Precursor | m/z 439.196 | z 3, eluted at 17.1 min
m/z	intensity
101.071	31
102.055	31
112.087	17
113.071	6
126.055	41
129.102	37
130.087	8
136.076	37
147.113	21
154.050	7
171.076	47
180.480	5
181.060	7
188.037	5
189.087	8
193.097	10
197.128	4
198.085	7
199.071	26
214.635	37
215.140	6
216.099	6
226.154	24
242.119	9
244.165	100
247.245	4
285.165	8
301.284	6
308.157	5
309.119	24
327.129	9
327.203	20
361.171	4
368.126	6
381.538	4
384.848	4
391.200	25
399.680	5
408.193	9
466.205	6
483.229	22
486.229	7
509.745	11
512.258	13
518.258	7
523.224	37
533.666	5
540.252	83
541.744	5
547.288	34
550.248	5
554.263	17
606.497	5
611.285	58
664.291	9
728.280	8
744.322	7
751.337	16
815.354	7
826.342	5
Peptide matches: {"ESQRGM(ox)GYM(ox)PK": "very high"}
Elemental formula: C53H86N16O19S2; Monoisotopic mass: 1314.5697 Da; Explained intensity: 64%; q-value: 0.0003; Protein match: Coronin-1A (CORO1A, P31146); Location: 314-324; Organism: Homo sapiens; Neutral mass: 1314.566 Da; Order not shown by the fragments: E1-S2, R4-M6
Matched peaks:
147.113,y_1
244.165,y_2
391.200,y_3
554.263,y_4
611.285,y_5
486.229,y_8(2+)
550.248,y_9(2+)
129.102,y_1-18
130.087,y_1-17
226.154,y_2-18
327.203,y_3-64
547.288,y_5-64
518.258,y_9-64(2+)
541.744,y_9-17(2+)
199.071,b_2-18
327.129,b_3-18
483.229,b_4-18
242.119,b_4-18(2+)
540.252,b_5-18
102.055,a_1
189.087,a_2
198.085,internal SQ-18
216.099,internal SQ
285.165,internal QR
368.126,internal M(ox)GY
101.071,immonium Q
112.087,immonium R-17
136.076,immonium Y

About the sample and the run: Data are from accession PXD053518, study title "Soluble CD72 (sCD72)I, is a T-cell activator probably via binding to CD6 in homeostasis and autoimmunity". This sample is of Homo sapiens origin. Sample conditions: material: activated CD4+ T cells; clinical group: healthy; extract: anti-V5 immunoprecipitation, in-gel tryptic digest. The protein sample was treated with trypsin for digestion. Spectra were recorded on Q Exactive HF using HCD fragmentation.